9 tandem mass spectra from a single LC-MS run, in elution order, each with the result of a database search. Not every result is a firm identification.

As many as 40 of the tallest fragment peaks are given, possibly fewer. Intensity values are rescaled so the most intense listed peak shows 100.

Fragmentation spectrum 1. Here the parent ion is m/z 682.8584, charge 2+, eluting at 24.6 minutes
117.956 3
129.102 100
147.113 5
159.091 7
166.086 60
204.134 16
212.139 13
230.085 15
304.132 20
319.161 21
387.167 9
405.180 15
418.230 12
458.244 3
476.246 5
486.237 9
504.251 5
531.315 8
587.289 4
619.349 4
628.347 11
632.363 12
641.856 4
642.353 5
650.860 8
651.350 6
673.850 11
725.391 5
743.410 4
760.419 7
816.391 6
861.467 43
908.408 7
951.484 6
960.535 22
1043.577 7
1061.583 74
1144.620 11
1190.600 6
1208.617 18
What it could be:
1. [+57.0215]-VM[+15.9949]TVTQTLVDGK - high, 85%
2. something unlisted - very low, 15%
Fragment matches: 129.10 (a1) | 147.11 (y1) | 204.13 (y2) | 304.13 (b2) | 319.16 (y3) | 387.17 (b3-18) | 405.18 (b3) | 418.23 (y4) | 486.24 (b4-18) | 504.25 (b4) | 531.32 (y5) | 587.29 (b5-18) | 632.36 (y6) | 650.86 (precursor-64(2+)) | 673.85 (precursor-18(2+)) | 760.42 (y7) | 816.39 (b7-18) | 861.47 (y8) | 960.54 (y9) | 1043.58 (y10-18) | 1061.58 (y10) | 1144.62 (y11-64) | 1190.60 (y11-18) | 1208.62 (y11)

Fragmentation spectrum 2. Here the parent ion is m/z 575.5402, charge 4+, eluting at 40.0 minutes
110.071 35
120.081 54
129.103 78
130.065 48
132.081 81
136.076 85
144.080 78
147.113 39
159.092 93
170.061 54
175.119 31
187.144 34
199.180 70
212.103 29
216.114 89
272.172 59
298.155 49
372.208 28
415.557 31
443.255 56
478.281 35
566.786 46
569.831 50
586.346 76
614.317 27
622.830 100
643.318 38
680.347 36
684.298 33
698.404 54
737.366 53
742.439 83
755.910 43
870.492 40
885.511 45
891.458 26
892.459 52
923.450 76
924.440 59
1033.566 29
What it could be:
1. [+57.0215]-WKPPM[+15.9949]IDNPNYQGVWKPR - low, 50%
2. WK[+57.0215]PPM[+15.9949]IDNPNYQGVWKPR - very low, 20%
3. something unlisted - very low, 30%
Fragment matches, taking the likeliest candidate: 136.08 (immonium Y) | 159.09 (immonium W) | 175.12 (y1) | 212.10 (int. NP) | 216.11 (a1) | 272.17 (y2) | 372.21 (b2) | 415.56 (y10(3+)) | 586.35 (y4) | 614.32 (y10-17(2+)) | 622.83 (y10(2+)) | 643.32 (y16(3+)) | 684.30 (int. PPM[+15.9949]IDN) | 737.37 (y12(2+)) | 742.44 (y6) | 870.49 (y7) | 923.45 (b7-18) | 924.44 (b7-17) | 1033.57 (y8)

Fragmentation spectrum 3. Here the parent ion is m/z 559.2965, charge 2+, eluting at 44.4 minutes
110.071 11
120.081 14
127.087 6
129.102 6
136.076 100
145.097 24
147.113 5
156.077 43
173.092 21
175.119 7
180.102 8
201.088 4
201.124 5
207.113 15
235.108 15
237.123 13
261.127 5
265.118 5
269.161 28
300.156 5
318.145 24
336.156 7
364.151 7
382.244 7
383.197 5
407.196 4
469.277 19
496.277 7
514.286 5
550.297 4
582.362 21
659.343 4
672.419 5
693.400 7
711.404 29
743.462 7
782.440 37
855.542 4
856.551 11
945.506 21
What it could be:
1. ATYAELSILH - very high, 99%
Fragment matches: 110.07 (immonium H) | 136.08 (immonium Y) | 145.10 (a2) | 156.08 (y1) | 173.09 (b2) | 201.09 (int. AE) | 201.12 (int. LS) | 207.11 (int. YA-28) | 235.11 (int. YA) | 237.12 (int. TY-28) | 265.12 (int. TY) | 269.16 (y2) | 318.15 (b3-18) | 336.16 (b3) | 364.15 (int. YAE) | 382.24 (y3) | 407.20 (b4) | 469.28 (y4) | 550.30 (precursor-18(2+)) | 582.36 (y5) | 693.40 (y6-18) | 711.40 (y6) | 782.44 (y7) | 945.51 (y8)

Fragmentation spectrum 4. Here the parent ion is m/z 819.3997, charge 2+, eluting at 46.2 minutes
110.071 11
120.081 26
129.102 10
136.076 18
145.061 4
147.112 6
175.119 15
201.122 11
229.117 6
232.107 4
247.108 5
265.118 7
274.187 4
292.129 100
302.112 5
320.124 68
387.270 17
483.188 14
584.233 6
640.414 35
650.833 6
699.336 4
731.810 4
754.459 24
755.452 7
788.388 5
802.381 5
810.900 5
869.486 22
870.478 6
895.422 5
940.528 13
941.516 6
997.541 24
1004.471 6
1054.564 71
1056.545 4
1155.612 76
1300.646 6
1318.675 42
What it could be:
1. [+57.0215]-DFYTGGADNPGVLVR - moderate, 70%
2. something unlisted - very low, 30%
Fragment matches: 120.08 (immonium F) | 136.08 (immonium Y) | 145.06 (a1) | 175.12 (y1) | 247.11 (int. YT-18) | 265.12 (int. YT) | 274.19 (y2) | 292.13 (a2) | 302.11 (b2-18) | 320.12 (b2) | 387.27 (y3) | 483.19 (b3) | 584.23 (b4) | 640.41 (y6) | 650.83 (y13-18(2+)) | 754.46 (y7) | 869.49 (y8) | 940.53 (y9) | 997.54 (y10) | 1054.56 (y11) | 1155.61 (y12) | 1318.68 (y13)

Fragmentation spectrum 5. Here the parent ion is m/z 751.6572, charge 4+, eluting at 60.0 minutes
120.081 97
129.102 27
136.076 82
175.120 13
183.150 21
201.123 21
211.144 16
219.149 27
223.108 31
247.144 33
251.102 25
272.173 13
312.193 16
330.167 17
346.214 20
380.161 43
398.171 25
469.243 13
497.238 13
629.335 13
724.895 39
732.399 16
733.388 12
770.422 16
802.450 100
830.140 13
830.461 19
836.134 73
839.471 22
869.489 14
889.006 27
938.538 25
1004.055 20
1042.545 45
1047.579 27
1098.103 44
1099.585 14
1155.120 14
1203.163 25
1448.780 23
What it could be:
1. YSFVTPLTSMVVTKPLGESTDVLHKPR with an M+1 precursor - very high, 99%
Fragment matches: 120.08 (immonium F) | 136.08 (immonium Y) | 175.12 (y1) | 183.15 (int. PL-28) | 201.12 (int. VT) | 211.14 (int. PL) | 219.15 (int. FV-28) | 223.11 (a2) | 247.14 (int. FV) | 251.10 (b2) | 272.17 (y2) | 312.19 (int. TPL) | 380.16 (b3-18) | 398.17 (b3) | 469.24 (a4) | 497.24 (b4) | 629.34 (int. PLTSMV) | 724.90 (y13(2+)) | 732.40 (y20(3+)) | 802.45 (y22(3+)) | 830.46 (y15-18(2+)) | 836.13 (y23(3+)) | 839.47 (y15(2+)) | 889.01 (y16(2+)) | 938.54 (y17(2+)) | 1004.06 (y18(2+)) | 1047.58 (y19(2+)) | 1098.10 (y20(2+)) | 1203.16 (y22(2+)) | 1448.78 (y13)

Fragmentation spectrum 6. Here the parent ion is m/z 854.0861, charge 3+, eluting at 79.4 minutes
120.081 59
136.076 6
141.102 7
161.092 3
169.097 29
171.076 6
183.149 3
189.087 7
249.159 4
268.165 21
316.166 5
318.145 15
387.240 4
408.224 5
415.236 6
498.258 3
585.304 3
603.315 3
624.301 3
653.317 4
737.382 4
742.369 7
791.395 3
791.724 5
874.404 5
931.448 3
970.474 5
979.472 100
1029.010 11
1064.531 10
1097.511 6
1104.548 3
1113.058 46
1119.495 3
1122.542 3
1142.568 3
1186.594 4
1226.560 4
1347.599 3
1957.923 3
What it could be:
1. STFPAVPITADIVEGSSELTDNFK and a sodium ion in place of a proton (+21.982 Da), position not fixed by the fragments - high, 90%
Fragment matches: 120.08 (immonium F) | 141.10 (int. PA-28) | 161.09 (a2) | 169.10 (int. PA) | 171.08 (b2-18) | 189.09 (b2) | 268.17 (int. PAV) | 316.17 (int. FPA) | 318.15 (b3-18) | 408.22 (y3) | 415.24 (int. FPAV) | 585.30 (b6-18) | 603.32 (b6) | 624.30 (y5) | 737.38 (y6) | 742.37 (y21(3+)) | 791.40 (y22(3+)) | 791.72 (y22(3+) iso1) | 874.40 (y16(2+)) | 970.47 (y18-18(2+)) | 979.47 (y18(2+)) | 1029.01 (y19(2+)) | 1064.53 (y20(2+)) | 1097.51 (y10) | 1104.55 (b11-18) | 1113.06 (y21(2+)) | 1122.54 (b11) | 1186.59 (y22(2+)) | 1226.56 (y11) | 1957.92 (y18)

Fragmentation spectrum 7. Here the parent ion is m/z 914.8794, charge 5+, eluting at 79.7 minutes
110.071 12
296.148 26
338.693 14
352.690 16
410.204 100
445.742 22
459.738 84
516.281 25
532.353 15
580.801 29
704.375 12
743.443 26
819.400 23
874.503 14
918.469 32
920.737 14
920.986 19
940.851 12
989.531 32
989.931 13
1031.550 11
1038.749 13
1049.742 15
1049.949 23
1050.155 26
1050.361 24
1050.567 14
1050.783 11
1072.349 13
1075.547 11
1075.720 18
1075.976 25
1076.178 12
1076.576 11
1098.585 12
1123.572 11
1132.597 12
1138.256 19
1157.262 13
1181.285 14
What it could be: unknown

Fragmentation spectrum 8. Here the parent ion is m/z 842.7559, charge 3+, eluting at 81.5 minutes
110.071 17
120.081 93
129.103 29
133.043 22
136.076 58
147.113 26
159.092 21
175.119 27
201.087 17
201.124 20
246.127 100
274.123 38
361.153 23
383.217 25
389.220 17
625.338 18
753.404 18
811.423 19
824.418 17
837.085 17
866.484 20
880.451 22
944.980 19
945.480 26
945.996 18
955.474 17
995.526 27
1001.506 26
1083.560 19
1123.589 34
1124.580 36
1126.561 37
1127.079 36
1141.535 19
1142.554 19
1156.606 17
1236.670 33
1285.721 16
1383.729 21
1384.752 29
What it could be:
1. C[+57.0215]LSYLEFTQFLQELQLEHAR with an M+1 precursor - very high, 99%
Fragment matches: 110.07 (immonium H) | 120.08 (immonium F) | 133.04 (a1) | 136.08 (immonium Y) | 175.12 (y1) | 201.12 (int. LS) | 246.13 (a2) | 274.12 (b2) | 361.15 (b3) | 383.22 (y3) | 389.22 (int. QFL) | 625.34 (y5) | 753.40 (y6) | 866.48 (y7) | 880.45 (y14(2+)) | 944.98 (y15(2+)) | 945.48 (y15(2+) iso1) | 995.53 (y8) | 1001.51 (y16(2+)) | 1123.59 (y9) | 1126.56 (y18(2+)) | 1236.67 (y10) | 1383.73 (y11)

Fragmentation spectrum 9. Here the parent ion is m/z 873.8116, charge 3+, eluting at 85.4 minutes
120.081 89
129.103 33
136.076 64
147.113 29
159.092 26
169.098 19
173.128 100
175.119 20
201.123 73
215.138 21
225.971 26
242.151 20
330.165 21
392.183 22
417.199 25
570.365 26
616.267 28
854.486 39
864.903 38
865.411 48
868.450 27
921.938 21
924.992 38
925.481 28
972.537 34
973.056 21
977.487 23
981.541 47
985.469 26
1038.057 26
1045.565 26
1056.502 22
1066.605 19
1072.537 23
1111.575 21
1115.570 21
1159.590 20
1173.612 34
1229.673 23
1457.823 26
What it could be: no reliable match

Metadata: The sample under study is from Scophthalmus maximus. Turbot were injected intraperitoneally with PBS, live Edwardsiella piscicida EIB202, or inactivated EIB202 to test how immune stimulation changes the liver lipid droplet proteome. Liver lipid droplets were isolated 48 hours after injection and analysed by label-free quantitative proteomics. The proteins had been digested by trypsin. Instrument and fragmentation method: Q Exactive HF, HCD.